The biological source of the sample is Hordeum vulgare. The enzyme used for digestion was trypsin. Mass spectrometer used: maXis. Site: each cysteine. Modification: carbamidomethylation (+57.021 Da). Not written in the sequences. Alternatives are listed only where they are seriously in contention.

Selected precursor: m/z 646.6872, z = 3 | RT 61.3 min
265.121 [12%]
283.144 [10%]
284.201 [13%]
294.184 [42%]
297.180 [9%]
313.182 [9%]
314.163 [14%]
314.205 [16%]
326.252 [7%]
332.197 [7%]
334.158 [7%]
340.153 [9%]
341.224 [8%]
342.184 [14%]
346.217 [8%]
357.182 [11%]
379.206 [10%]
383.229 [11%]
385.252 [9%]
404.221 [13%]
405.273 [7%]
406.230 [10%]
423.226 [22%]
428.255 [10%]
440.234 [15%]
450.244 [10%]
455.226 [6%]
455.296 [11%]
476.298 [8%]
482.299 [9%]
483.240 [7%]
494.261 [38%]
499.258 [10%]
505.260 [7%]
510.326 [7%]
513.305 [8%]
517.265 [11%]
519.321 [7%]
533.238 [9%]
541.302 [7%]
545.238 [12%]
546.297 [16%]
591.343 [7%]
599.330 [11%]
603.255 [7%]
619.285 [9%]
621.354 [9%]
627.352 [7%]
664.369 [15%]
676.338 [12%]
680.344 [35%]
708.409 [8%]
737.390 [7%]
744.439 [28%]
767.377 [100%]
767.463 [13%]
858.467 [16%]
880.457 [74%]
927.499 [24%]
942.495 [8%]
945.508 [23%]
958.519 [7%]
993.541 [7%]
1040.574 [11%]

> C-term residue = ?
K (lysine).

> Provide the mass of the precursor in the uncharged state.
1937.040 Da, i.e. (m/z − 1.00728) × 3.

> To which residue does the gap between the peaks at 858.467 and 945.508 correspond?
Difference 87.041, in line with serine (S) (residue mass 87.032).

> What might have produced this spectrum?
KVSSSGVVNSLLSWAEFK [near certain]

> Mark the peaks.
- 294.184: y2+
- 423.226: y3+
- 428.255: int NSLL
- 494.261: y4+
- 546.297: b6+
- 621.354: b13-NH3++
- 627.352: b7-H2O+
- 680.344: y5+
- 744.439: b8+
- 767.377: y6+
- 858.467: b9+
- 880.457: y7+
- 927.499: b10-H2O+
- 945.508: b10+
- 993.541: y8+
- 1040.574: b11-H2O+

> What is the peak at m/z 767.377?
The peak at m/z 767.377 belongs to y6+, i.e. the last 6 residues (SWAEFK), charge 1+.

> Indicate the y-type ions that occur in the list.
y2, y3, y4, y5, y6, y7 and y8.

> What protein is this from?
DNA topoisomerase 2 (LOC123401725, A0A8I6YCV4), residues 398 to 415.

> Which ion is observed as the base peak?
The m/z 767.377 peak is y6+, meaning the last 6 residues (SWAEFK), charge 1+.